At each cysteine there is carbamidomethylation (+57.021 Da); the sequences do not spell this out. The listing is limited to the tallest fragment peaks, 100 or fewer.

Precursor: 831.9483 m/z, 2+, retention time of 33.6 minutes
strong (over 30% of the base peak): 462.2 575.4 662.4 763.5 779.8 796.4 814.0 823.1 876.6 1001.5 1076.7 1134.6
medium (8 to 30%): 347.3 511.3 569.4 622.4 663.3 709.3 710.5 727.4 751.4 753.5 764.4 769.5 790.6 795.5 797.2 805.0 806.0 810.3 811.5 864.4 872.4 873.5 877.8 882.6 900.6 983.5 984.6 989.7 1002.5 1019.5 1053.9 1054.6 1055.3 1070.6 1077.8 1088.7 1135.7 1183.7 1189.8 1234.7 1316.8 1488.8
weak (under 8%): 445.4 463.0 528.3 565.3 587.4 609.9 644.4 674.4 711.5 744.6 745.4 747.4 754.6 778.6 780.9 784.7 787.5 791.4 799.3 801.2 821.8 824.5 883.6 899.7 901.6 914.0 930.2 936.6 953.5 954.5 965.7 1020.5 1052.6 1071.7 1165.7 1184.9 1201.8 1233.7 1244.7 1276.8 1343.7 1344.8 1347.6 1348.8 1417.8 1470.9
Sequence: AVESSISLLTSLDTAR [99%]
Modified residues: none
Calculated monoisotopic mass: 1661.8836 Da
Precursor error: -0.9 ppm
Intensity explained: 54%
Protein: Carbamoyl phosphate synthase large chain (carB, A0ABT5UR16)
Position in protein: 1030-1045
Protein's organism: Eubacterium limosum
Observed mass: 1661.882 Da
Assigned peaks:
y3: 347.3
y4-NH3: 445.4
y4: 462.2
y4 M+1: 463.0
b6-H2O: 569.4
y5: 575.4
b6: 587.4
y6-H2O: 644.4
y6: 662.4
y6 M+1: 663.3
b7: 674.4
y7: 763.5
y7 M+1: 764.4
b8-H2O: 769.5
b8: 787.5
y15 2+: 796.4
precursor-H2O 2+: 823.1
y8: 876.6
y8 M+1: 877.8
b9-H2O: 882.6
b9-H2O M+1: 883.6
b9: 900.6
b9 M+1: 901.6
b10-H2O: 983.5
b10-H2O M+1: 984.6
y9: 989.7
b10: 1001.5
b10 M+1: 1002.5
b11-H2O: 1070.6
b11-H2O M+1: 1071.7
y10: 1076.7
y10 M+1: 1077.8
b11: 1088.7
b12-H2O: 1183.7
b12-H2O M+1: 1184.9
y11: 1189.8
b12: 1201.8
y12: 1276.8
b13: 1316.8
b14: 1417.8
b15-H2O: 1470.9
b15: 1488.8

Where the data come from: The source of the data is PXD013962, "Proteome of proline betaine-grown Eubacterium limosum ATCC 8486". The sample was sourced from Eubacterium limosum. Experimental condition: strain: ATCC 8486; material: cells; medium: defined medium with 50 mM proline betaine; treatment: growth substrate proline betaine. The digestion used trypsin. The mass spectrometer used for acquisition was Orbitrap Fusion. Fragment masses are of low resolution, good to about 0.5 m/z.